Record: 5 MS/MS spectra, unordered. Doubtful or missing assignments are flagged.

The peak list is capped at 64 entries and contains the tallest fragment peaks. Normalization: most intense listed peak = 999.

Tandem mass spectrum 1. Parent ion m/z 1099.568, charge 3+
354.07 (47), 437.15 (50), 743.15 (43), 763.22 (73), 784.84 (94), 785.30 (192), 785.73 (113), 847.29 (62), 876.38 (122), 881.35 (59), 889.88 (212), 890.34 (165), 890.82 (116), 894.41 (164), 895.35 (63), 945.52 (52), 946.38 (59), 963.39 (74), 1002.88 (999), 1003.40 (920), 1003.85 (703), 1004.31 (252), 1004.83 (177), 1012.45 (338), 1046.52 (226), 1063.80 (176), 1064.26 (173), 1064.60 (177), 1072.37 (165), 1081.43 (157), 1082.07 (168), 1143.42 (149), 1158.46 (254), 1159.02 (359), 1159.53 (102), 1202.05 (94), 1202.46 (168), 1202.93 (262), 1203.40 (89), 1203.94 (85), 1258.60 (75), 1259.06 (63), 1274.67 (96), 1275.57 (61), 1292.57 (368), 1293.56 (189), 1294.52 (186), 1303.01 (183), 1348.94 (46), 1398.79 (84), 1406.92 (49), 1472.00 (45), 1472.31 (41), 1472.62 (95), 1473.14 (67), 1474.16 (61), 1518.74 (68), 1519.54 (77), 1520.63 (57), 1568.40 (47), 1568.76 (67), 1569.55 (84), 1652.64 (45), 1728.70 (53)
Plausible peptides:
1) ISFFAQSLSTPIPEPLPVDNMPTFTVLTPH [0.90]
Assignments:
354.07  y(3)+
1012.45  y(9)+
1143.42  y(10)+
1568.76  y(14)+
785.30  y(14)++
889.88  y(16)++
1002.88  y(18)++
1159.02  y(21)++
1202.46  y(22)++
1258.60  y(23)++
894.41  b(8)+
1292.57  b(12)+
1518.74  b(14)+
1728.70  b(16)+
1472.62  b(27)++
945.52  y(17)-H2O++
763.22  b(7)-H2O+
876.38  b(8)-H2O+
1064.60  b(10)-H2O+
1274.67  b(12)-H2O+
1406.92  b(26)-H2O++
895.35  b(8)+ 13C
1293.56  b(12)+ 13C
1519.54  b(14)+ 13C

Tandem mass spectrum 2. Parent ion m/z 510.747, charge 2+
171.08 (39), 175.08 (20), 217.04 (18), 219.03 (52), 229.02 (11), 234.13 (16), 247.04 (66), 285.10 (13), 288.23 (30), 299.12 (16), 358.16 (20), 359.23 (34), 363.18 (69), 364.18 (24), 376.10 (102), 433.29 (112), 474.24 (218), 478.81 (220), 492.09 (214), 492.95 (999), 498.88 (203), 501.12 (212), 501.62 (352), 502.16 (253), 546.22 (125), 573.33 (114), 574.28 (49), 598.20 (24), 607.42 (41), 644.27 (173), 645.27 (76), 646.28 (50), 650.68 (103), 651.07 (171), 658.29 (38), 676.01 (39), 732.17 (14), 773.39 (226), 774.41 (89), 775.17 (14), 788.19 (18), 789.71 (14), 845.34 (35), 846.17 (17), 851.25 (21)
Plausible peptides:
1) DMEAVDALR isolated at M+1 [0.99]
Assignments:
175.08  y(1)+
288.23  y(2)+
359.23  y(3)+
474.24  y(4)+
573.33  y(5)+
644.27  y(6)+
773.39  y(7)+
247.04  b(2)+
376.10  b(3)+
546.22  b(5)+
845.34  b(8)+
229.02  b(2)-H2O+
358.16  b(3)-H2O+
219.03  a(2)+
501.62  precursor-H2O++
574.28  y(5)+ 13C
645.27  y(6)+ 13C
774.41  y(7)+ 13C
846.17  b(8)+ 13C

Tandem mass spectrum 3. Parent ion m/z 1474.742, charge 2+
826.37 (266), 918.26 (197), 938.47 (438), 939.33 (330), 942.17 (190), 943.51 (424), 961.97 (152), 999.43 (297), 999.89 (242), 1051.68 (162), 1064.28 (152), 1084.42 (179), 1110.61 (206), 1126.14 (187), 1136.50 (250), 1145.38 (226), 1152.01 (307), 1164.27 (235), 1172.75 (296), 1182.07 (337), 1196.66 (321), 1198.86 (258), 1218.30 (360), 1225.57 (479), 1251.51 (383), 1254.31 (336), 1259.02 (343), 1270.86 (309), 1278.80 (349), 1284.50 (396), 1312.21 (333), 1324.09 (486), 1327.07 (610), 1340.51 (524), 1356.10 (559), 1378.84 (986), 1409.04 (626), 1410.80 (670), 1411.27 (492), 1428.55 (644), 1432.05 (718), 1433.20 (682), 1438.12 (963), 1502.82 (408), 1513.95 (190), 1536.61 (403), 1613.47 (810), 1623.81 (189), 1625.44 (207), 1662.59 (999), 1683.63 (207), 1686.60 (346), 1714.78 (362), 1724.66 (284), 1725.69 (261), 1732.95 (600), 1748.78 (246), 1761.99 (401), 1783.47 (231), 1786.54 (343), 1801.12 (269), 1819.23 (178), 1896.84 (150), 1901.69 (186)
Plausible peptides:
1) AGETFEFQAEITQLMSLIINTVYSNK isolated at M+1 [0.75]
Assignments:
938.47  y(8)+
1051.68  y(9)+
1251.51  y(11)+
1623.81  y(14)+
1110.61  b(10)+
1896.84  b(17)+
939.33  y(8)+ 13C

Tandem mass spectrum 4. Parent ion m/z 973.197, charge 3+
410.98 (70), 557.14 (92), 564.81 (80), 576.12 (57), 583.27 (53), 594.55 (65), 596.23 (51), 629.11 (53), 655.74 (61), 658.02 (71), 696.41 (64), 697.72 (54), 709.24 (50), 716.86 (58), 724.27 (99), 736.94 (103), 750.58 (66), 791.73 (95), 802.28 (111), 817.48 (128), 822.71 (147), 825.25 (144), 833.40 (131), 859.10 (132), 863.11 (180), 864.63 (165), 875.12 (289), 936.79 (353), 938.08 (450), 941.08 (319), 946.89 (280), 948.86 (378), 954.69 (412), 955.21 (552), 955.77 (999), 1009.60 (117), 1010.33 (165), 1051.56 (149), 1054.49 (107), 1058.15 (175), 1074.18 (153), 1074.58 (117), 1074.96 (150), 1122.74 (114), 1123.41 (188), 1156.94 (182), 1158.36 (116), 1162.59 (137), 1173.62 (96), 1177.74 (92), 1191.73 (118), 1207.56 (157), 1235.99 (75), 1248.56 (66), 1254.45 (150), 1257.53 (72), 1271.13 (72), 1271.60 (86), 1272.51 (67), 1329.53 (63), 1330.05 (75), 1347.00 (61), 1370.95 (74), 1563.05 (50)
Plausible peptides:
1) LLVEAGLDVVILDSSQGNSIFQLNMIK isolated at M+1 [0.50]
Assignments:
1207.56  y(10)+
954.69  y(17)++
583.27  b(6)+
696.41  b(7)+
1009.60  b(10)+
1122.74  b(11)+
1235.99  b(12)+
955.77  b(19)++
1329.53  b(25)++

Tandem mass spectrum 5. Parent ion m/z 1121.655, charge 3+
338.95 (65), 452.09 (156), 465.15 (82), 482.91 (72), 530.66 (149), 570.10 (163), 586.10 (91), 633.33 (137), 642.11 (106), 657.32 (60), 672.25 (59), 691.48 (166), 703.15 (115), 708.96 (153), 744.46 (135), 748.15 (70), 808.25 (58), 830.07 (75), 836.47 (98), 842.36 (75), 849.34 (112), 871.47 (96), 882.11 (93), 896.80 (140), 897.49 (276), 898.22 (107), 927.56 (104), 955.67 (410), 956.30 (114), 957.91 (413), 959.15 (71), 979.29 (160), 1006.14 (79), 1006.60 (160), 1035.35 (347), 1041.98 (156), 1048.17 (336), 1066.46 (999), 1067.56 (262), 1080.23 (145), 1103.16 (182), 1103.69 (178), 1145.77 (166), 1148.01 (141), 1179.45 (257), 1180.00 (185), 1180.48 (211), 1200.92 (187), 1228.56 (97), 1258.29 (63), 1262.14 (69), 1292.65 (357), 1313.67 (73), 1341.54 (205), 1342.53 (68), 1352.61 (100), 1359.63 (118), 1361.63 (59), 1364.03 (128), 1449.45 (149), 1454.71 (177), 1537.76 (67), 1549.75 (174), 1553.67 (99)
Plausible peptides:
1) MNLYGYFLLLIIVIAFIALLPLFSGIGTFK isolated at M+2 [0.90]
Assignments:
452.09  y(4)+
1066.46  y(10)+
1179.45  y(11)+
1292.65  y(12)+
1180.00  y(22)++
1228.56  b(10)+
1341.54  b(11)+
1454.71  b(12)+
1553.67  b(13)+
1035.35  b(18)++
1148.01  b(20)++
1313.67  a(11)+
1067.56  y(10)+ 13C
1342.53  b(11)+ 13C

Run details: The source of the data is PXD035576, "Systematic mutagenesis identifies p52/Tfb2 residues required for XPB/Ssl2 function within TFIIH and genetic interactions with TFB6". Organism: Saccharomyces cerevisiae. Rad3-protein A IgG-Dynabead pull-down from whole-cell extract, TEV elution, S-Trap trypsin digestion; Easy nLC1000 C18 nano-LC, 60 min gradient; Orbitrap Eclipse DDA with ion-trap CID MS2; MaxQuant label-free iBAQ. Digest: trypsin. The instrument in this experiment was Orbitrap Eclipse. The fragment scans are low resolution (about ±0.5 m/z).